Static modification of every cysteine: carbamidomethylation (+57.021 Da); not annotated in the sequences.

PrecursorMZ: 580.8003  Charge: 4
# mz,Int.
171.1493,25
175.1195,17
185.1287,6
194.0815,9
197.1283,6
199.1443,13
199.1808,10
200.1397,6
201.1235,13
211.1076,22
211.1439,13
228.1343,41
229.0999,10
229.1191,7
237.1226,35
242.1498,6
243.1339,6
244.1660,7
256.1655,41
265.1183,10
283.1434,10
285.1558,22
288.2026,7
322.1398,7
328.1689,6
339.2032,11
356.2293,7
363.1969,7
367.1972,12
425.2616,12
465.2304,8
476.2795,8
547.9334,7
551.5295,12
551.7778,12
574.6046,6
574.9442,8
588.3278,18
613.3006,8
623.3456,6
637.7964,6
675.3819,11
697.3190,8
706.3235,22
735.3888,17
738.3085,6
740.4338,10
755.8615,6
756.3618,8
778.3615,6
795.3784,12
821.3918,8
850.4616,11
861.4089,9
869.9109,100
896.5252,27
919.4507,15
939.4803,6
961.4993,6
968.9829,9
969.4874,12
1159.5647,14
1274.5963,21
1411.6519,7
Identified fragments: y14(2+) = 869.9109 | b2 = 228.1343 | internal-GVV = 256.1655 | internal-VV-CO = 171.1493 | b2-NH3 = 211.1076 | y11(2+) = 706.3235 | b3 = 285.1558 | y10 = 1274.5963 | y4 = 588.3278 | y5 = 735.3888 | y1 = 175.1195 | y15(2+) = 919.4507 | y9 = 1159.5647 | internal-VV = 199.1443 | y16(2+) 13C = 969.4874 | b4-NH3 = 367.1972 | y3 = 425.2616 | y8(2+) = 551.7778 | internal-PM = 229.0999 | y14-NH3(2+) = 861.4089 | y16(2+) = 968.9829 | y13(2+) = 821.3918 | internal-PMVH = 465.2304 | y12(2+) 13C = 756.3618 | y15(3+) = 613.3006 | y2 = 288.2026 | y13(3+) = 547.9334 | y11 = 1411.6519 | y12(2+) = 755.8615 | internal-VP = 197.1283 | internal-VPM = 328.1689 | y10(2+) = 637.7964 | a2 = 200.1397 | y7 = 939.4803
Candidate peptides: {"VQGVVVPMVHN[Deamidated]GYGFFYHIR": 0.99}
PTMs: deamidation on N11; Calculated mass: 2319.1623 Da; Explained intensity: 65%; Backbone bonds with an ion: 17 of 19; Species: Homo sapiens; Order taken from the database: V1-Q2, G14-F15

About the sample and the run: The sample material stems from Homo sapiens. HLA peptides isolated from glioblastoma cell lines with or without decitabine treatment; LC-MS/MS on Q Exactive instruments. Fragmentation was carried out by HCD.